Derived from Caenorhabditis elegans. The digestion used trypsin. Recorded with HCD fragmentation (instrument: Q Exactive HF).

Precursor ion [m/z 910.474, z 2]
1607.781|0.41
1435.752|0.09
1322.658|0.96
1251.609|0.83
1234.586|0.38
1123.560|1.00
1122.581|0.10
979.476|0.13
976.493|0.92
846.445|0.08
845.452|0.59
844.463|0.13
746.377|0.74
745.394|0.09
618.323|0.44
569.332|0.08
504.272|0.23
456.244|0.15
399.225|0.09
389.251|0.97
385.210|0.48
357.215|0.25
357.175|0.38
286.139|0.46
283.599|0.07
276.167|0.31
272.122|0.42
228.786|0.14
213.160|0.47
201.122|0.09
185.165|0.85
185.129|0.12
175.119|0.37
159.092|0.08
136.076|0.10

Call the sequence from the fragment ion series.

A neutral mass of 1818.933 Da follows from the precursor at m/z 910.474 with charge 2+.

Starting from water plus a proton (19.018), the y series reads from the C-terminus:
y1 175.119: +156.101 = R
y2 276.167: +101.048 = T
y3 389.251: +113.084 = L/I
y4 504.272: +115.021 = maybe D
y5 618.323: +114.051 = N
y6 746.377: +128.054 = Q
y7 845.452: +99.075 = V
y8 976.493: +131.041 = M
y9 1123.560: +147.067 = F
y10 1251.609: +128.049 = Q
y11 1322.658: +71.049 = A
y12 1435.752: +113.094 = L/I
y14 1607.781: +172.029 = possibly D + G (order not shown)
From: last y ion; to: whole peptide (MH+); difference: 212.16 = possibly L/I + V (order not shown)

b ions: N-terminus first, starting mass one proton (1.007):
b2 213.160: +212.153 = possibly L/I + V (order not shown)
b4 385.210: +172.050 = possibly D + G (order not shown)
b6 569.332: +184.122 = possibly A + L/I (order not shown)
b8 844.463: +275.131 = possibly F + Q, or K + M(+15.99) (order not shown)

What the steps support is <212.153><172.050>LAQFMVQN<115.021>LTR; they leave the rest open. L stands for leucine or isoleucine, which have the same mass.

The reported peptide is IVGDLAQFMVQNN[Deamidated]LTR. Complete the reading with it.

212.153 = IV (calculated 212.152)
172.050 = GD (calculated 172.048)
115.021 = N[Deamidated] (calculated 115.027)
The peptide's calculated mass is 1818.930 Da.

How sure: 95%
Matched peaks: 1123.560 -> y9 | 389.251 -> y3 | 1322.658 -> y11 | 976.493 -> y8 | 185.165 -> a2 | 1251.609 -> y10 | 746.377 -> y6 | 845.452 -> y7 | 385.210 -> b4 | 213.160 -> b2 | 286.139 -> int(GDL) | 618.323 -> y5 | 272.122 -> int(VGD) | 1607.781 -> y14 | 357.175 -> int(GDLA) | 1234.586 -> y10-NH3 | 175.119 -> y1 | 276.167 -> y2 | 357.215 -> a4 | 504.272 -> y4 | 844.463 -> b8 | 185.129 -> int(LA) | 1435.752 -> y12 | 569.332 -> b6